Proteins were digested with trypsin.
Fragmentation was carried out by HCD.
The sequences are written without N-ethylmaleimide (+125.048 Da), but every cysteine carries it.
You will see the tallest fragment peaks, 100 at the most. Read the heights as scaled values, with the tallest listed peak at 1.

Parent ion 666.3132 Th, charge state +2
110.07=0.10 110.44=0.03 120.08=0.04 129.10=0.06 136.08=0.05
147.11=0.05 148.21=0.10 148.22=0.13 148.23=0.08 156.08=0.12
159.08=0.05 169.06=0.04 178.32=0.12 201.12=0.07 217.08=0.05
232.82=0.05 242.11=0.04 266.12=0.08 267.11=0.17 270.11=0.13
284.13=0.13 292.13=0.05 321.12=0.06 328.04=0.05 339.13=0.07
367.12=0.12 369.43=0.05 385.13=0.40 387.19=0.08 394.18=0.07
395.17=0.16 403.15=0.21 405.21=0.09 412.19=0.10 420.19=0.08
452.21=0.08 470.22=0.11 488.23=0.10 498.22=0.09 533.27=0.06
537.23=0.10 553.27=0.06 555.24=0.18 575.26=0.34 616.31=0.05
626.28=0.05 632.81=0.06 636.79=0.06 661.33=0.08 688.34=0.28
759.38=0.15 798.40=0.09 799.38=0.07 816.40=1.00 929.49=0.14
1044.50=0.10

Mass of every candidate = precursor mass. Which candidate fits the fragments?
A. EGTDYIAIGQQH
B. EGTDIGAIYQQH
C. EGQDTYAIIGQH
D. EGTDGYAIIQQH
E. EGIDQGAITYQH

Answer: B

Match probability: 99%
Interpreted peaks: 156.08 [y_1], 284.13 [y_2], 412.19 [y_3], 575.26 [y_4], 688.34 [y_5], 759.38 [y_6], 816.40 [y_7], 929.49 [y_8], 1044.50 [y_9], 403.15 [b_4], 266.12 [y_2-H2O], 267.11 [y_2-NH3], 394.18 [y_3-H2O], 395.17 [y_3-NH3], 799.38 [y_7-NH3], 169.06 [b_2-H2O], 270.11 [b_3-H2O], 385.13 [b_4-H2O], 498.22 [b_5-H2O], 555.24 [b_6-H2O], 626.28 [b_7-H2O], 159.08 [a_2], 217.08 [internal-TD], 292.13 [internal-YQ], 387.19 [internal-GTDI], 405.21 [internal-IYQ], 420.19 [internal-YQQ], 533.27 [internal-IYQQ], 110.07 [imm H], 136.08 [imm Y]